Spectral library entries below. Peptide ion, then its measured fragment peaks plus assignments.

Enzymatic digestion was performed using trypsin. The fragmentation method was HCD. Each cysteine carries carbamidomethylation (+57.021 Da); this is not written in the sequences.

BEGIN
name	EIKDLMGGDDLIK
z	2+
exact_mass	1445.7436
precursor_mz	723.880
mass/charge | int | assignment
----- | ----- | -----
212.105 | 0.20 | 
215.140 | 0.60 | a2
231.727 | 0.22 | 
260.202 | 0.21 | y2
330.616 | 0.18 | 
342.972 | 0.22 | 
373.283 | 0.26 | y3
468.245 | 0.62 | b4-18
486.260 | 0.32 | b4
521.718 | 0.19 | 
581.332 | 0.24 | b5-18
599.353 | 0.22 | 
602.816 | 0.64 | y11^2
714.871 | 0.64 | parent-18^2
717.377 | 0.91 | y7
833.791 | 0.22 | 
848.427 | 0.74 | y8
849.412 | 0.28 | 
961.506 | 0.75 | y9
1001.484 | 0.19 | 
1057.460 | 0.31 | b10-17
1058.524 | 0.22 | y10-18
1076.531 | 1.00 | y10
1204.625 | 0.27 | y11
END
Estimated confidence: confident, 99%